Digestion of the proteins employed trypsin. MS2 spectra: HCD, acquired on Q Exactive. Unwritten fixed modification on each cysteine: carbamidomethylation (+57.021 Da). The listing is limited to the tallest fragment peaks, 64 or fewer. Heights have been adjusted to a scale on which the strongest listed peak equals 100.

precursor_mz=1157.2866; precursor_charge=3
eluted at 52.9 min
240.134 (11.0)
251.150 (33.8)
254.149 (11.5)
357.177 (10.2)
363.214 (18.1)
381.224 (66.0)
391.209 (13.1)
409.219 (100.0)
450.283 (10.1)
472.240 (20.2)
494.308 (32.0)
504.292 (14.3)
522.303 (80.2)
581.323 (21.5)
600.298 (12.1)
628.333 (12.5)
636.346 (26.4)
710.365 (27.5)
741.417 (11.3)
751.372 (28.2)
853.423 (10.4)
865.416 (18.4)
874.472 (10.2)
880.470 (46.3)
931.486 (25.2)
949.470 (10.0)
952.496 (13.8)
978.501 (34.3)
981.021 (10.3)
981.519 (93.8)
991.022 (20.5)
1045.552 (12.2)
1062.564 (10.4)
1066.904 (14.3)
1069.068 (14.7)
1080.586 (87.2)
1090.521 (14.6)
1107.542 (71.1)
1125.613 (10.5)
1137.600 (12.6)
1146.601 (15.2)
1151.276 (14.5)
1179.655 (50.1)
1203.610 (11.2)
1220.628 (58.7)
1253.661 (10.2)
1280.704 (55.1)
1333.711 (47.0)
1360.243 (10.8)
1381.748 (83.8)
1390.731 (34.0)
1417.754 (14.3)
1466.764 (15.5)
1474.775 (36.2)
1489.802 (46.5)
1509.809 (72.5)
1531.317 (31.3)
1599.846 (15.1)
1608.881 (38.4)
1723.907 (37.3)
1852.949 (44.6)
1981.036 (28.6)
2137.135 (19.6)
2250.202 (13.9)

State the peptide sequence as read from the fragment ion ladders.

Given a precursor m/z of 1157.2866 and a charge of 3+, the neutral mass equals 3468.838 Da.

Here is the y series, read from the C-terminus and starting from water plus a proton (19.018):
y(n) 450.283: +431.265 = an unresolved gap
y(n) 581.323: +131.040 = M
y(n) 710.365: +129.042 = E
y(n) 880.470: +170.105 = a gap, perhaps A + V, or G + L/I
y(n) 981.519: +101.049 = T
y(n) 1080.586: +99.067 = V
y(n) 1179.655: +99.069 = V
y(n) 1280.704: +101.049 = T
y(n) 1381.748: +101.044 = T
y(n) 1509.809: +128.061 = Q
y(n) 1608.881: +99.072 = V
y(n) 1723.907: +115.026 = D
y(n) 1852.949: +129.042 = E
y(n) 1981.036: +128.087 = K
y(n) 2137.135: +156.099 = a gap, perhaps R, or G + V
y(n) 2250.202: +113.067 = L/I
Whole peptide (MH+) minus the last y ion: 1219.64 = an unresolved gap

Stepping through the b ions from the N-terminus, beginning from a proton (1.007):
b(n) 409.219: +408.212 = an unresolved gap
b(n) 522.303: +113.084 = L/I
b(n) 636.346: +114.043 = N
b(n) 751.372: +115.026 = D
b(n) 865.416: +114.044 = N
b(n) 978.501: +113.085 = L/I
b(n) 1107.542: +129.041 = E
b(n) 1220.628: +113.086 = L/I
b(n) 1333.711: +113.083 = L/I
b(n) 1390.731: +57.020 = G
b(n) 1489.802: +99.071 = V

Combined: <gap 408.212>LNDNLELLGVKEDVQTTVVT<gap 170.105>EM<gap 431.265>. These steps give only the mass of each gap. L stands for leucine or isoleucine, which have the same mass.

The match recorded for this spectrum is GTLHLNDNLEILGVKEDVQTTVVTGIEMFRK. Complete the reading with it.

GTLH accounts for the 408.212 gap (calc. 408.212).
GI accounts for the 170.105 gap (calc. 170.106).
FRK accounts for the 431.265 gap (calc. 431.264).
Its calculated mass is 3468.829 Da, and the precursor gives 3468.838.

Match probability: 0.99
Peak labels:
450.28  y3 +FRK
581.32  y4 +M
710.37  y5 +E
880.47  y7 +GI
981.52  y8 +T
1080.59  y9 +V
1179.66  y10 +V
1280.70  y11 +T
1381.75  y12 +T
1509.81  y13 +Q
1608.88  y14 +V
1723.91  y15 +D
1852.95  y16 +E
1981.04  y17 +K
991.02  y17^2+
2137.14  y19 +GV
1069.07  y19^2+
2250.20  y20 +L
1125.61  y20^2+
1360.24  y24^2+
1417.75  y25^2+ +D
1474.78  y26^2+ +N
1531.32  y27^2+ +L
1599.85  y28^2+ +H
1066.90  y28^3+
409.22  b4
522.30  b5 +L
636.35  b6 +N
751.37  b7 +D
865.42  b8 +N
978.50  b9 +L
1107.54  b10 +E
1220.63  b11 +I
1333.71  b12 +L
1390.73  b13 +G
1489.80  b14 +V
931.49  b17^2+ +KED
981.02  b18^2+ +V
254.15  b3-H2O
391.21  b4-H2O
504.29  b5-H2O
1090.52  b10-NH3
1203.61  b11-NH3
381.22  a4
494.31  a5
1151.28  prec-H2O^3+
251.15  int(LH)
357.18  int(NLE)
472.24  int(VKED)